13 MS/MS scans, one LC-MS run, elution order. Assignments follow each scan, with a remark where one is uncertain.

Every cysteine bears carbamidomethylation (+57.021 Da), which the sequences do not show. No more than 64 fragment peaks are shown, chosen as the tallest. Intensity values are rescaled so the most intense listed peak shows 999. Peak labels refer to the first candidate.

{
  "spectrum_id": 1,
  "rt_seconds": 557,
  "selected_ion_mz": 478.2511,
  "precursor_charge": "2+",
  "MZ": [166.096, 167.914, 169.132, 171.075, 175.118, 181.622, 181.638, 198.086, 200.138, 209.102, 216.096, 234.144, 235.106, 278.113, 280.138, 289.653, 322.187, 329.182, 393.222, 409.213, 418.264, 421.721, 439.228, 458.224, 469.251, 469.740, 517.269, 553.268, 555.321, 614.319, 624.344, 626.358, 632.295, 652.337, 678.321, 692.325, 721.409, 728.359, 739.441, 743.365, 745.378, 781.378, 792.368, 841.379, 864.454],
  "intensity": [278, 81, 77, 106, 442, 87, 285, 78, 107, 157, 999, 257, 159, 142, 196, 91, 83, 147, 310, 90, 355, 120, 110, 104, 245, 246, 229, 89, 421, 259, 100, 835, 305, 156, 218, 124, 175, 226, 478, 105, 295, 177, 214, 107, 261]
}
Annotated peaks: -
Likeliest peptide: no confident match
Some peaks fit a peptide that may have been co-isolated: TNIAHAISK, charge 2, m/z 477.77; its peaks: b(2) 216.096, y(2) 234.144, b(3) 329.182, y(4) 418.264, y(5) 555.321, y(6) 626.358, y(7) 739.441

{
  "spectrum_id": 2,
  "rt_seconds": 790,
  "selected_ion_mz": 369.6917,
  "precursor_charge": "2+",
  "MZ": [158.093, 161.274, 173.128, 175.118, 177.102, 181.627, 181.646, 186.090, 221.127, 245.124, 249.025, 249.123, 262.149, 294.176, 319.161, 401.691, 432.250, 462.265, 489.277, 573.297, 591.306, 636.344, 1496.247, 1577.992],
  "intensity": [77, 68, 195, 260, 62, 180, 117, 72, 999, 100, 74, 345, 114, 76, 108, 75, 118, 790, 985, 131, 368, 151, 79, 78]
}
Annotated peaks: -
Likeliest peptide: none found

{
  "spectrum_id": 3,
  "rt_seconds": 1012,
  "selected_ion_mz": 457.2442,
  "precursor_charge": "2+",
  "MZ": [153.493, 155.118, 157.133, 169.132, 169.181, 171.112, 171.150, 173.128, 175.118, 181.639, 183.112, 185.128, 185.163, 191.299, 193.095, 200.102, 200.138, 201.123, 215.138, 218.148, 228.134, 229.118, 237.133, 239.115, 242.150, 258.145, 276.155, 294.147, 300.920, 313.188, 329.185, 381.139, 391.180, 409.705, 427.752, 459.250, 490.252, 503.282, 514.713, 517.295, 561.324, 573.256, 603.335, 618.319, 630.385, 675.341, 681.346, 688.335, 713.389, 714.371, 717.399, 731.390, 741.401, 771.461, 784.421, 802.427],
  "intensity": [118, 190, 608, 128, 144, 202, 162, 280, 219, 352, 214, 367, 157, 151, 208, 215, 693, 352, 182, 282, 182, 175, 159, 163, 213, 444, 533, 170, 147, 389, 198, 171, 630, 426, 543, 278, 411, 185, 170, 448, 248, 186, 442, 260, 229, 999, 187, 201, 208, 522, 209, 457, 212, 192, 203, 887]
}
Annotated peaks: -
Likeliest peptide: not identified

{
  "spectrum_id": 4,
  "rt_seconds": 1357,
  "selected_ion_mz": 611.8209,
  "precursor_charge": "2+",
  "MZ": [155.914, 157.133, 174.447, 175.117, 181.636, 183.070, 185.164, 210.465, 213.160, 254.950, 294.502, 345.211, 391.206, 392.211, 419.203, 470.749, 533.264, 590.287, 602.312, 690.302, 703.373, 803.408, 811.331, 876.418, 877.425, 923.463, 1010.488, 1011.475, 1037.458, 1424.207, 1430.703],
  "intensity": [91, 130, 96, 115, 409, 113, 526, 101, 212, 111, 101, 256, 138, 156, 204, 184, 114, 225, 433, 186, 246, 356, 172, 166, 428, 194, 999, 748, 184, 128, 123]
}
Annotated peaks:
y(1)	175.117
y(4)	533.264
y(5)	590.287
y(6)	703.373
y(8)	923.463
y(9)	1010.488
b(2)	213.160
a(2)	185.164
Likeliest peptide: IVSGYIGEQTR, probable, 90%

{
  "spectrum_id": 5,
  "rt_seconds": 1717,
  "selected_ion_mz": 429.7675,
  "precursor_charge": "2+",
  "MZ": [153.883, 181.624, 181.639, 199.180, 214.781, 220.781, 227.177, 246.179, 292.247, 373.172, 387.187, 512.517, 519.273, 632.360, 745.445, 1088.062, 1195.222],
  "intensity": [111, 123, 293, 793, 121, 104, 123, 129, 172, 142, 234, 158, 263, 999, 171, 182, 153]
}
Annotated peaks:
y(2)	246.179
y(5)	519.273
y(6)	632.360
y(7)	745.445
b(2)	227.177
a(2)	199.180
internal SDAV	373.172
internal LSDA	387.187
Likeliest peptide: LILSDAVK, likely, 75% / IILGDLSK, unlikely, 10%
More than one peptide fits the precursor and some of the fragments.

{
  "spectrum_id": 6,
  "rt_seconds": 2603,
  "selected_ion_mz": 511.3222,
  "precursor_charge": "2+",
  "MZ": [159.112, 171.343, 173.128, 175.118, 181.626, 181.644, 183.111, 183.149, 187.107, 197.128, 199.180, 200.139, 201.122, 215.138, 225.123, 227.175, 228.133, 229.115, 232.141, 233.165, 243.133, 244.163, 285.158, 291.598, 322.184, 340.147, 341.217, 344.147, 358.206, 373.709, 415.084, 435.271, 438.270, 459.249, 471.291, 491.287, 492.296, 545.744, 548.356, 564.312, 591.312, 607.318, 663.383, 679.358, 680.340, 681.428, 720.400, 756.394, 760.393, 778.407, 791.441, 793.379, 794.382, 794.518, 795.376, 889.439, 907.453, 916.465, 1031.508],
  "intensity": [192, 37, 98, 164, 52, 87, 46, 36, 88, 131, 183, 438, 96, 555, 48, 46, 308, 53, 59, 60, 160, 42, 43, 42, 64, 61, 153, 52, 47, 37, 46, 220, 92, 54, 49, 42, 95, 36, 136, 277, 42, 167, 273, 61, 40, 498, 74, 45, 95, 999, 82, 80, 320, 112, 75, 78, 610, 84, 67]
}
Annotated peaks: -
Likeliest peptide: not identified

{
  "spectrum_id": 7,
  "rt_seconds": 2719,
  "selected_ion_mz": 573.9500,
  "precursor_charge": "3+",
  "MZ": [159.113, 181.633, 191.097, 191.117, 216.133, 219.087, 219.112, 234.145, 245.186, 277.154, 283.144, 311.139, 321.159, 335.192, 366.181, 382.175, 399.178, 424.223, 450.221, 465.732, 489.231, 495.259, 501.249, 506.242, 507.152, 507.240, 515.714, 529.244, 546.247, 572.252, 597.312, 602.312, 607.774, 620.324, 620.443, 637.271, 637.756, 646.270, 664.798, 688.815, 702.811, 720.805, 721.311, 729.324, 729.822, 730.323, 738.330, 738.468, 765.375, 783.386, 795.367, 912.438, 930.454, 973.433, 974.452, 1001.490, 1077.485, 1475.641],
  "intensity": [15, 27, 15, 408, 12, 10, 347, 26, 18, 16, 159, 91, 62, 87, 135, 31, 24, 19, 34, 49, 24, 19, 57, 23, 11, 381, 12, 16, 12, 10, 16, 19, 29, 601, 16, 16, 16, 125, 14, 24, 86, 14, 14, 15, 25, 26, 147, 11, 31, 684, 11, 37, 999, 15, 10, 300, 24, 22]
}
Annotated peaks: -
Likeliest peptide: unassigned
Some peaks fit a peptide that may have been co-isolated: FAFYLGDTSK, charge 2, m/z 574.78; its peaks: b(2) 219.112, y(2) 234.145, y(3) 335.192, b(3) 366.181, y(4) 450.221, y(5) 507.240, b(4) 529.244, y(6) 620.324, y(7) 783.386, y(8) 930.454, y(9) 1001.490

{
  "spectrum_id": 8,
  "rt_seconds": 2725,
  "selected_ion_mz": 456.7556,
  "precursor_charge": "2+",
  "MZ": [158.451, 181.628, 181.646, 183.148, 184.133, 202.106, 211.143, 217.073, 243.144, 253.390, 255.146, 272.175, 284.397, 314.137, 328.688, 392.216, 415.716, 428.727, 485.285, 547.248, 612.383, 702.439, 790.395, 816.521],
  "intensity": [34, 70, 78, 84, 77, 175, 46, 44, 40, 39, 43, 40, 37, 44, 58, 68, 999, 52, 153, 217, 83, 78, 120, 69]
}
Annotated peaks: -
Likeliest peptide: unidentified

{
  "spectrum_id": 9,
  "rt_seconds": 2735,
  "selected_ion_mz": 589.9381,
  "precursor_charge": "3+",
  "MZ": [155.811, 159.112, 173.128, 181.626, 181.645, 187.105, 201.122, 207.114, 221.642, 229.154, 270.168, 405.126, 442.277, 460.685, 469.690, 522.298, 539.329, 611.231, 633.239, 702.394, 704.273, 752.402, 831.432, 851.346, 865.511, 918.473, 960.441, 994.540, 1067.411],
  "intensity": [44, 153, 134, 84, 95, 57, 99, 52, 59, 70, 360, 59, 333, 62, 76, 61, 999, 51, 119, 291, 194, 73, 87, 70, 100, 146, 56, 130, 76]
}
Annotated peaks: -
Likeliest peptide: no confident match

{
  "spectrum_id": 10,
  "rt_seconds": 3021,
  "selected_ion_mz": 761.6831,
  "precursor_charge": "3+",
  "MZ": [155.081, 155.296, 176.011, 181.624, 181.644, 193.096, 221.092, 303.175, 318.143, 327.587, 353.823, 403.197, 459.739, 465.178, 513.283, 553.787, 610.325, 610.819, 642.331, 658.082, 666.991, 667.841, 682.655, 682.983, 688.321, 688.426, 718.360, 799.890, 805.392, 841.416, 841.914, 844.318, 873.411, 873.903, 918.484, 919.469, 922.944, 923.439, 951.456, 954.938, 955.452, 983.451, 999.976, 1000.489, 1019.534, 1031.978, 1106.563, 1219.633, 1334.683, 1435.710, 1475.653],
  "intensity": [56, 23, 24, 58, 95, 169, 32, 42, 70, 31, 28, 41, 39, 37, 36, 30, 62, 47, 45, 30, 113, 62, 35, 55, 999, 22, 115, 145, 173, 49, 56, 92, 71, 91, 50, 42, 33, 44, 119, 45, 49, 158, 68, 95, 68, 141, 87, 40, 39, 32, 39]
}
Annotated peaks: -
Likeliest peptide: no confident match

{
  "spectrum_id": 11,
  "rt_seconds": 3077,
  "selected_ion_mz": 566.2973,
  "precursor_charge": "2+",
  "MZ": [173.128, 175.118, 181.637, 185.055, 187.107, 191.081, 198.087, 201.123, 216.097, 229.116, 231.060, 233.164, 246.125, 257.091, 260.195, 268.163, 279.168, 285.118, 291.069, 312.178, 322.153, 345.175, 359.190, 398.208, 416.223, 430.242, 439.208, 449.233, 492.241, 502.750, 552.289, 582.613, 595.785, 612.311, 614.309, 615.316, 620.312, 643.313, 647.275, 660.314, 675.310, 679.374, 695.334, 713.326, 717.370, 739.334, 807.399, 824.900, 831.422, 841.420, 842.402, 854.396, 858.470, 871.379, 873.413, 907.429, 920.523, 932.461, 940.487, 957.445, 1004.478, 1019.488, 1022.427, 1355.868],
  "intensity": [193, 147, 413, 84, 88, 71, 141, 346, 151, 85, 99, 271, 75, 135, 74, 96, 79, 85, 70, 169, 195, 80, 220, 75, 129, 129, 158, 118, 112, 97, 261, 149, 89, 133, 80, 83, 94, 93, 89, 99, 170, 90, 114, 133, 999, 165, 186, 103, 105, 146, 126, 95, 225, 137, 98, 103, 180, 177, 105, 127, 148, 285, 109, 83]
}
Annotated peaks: -
Likeliest peptide: unassigned

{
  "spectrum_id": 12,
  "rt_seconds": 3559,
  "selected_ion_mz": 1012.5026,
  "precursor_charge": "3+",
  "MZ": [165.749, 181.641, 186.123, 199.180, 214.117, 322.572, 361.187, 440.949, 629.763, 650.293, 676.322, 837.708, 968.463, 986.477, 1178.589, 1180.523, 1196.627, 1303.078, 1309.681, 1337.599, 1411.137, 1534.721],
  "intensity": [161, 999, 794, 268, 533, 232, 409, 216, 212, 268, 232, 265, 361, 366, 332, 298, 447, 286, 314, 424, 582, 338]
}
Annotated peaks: -
Likeliest peptide: no peptide assigned

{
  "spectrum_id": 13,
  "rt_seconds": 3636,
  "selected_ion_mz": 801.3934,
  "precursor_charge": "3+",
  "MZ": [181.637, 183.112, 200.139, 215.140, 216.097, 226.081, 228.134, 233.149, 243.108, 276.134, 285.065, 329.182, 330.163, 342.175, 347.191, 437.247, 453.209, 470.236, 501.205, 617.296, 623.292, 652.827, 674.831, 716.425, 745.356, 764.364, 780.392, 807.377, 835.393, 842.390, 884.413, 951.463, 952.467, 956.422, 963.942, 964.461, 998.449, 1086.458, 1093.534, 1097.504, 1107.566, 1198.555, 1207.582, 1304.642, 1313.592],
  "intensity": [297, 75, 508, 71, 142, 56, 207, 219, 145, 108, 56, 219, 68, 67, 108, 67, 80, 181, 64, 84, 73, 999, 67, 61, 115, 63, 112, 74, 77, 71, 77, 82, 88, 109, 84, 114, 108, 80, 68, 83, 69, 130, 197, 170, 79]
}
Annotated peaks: -
Likeliest peptide: no confident match

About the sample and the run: The sample was taken from Saccharomyces cerevisiae. Recorded for this sample: strain: BY4741; material: isolated vacuoles; genotype: wild type; time: stationary phase. Digestion protease: trypsin. The peptide ions were fragmented by HCD; the mass spectrometer was Orbitrap Eclipse.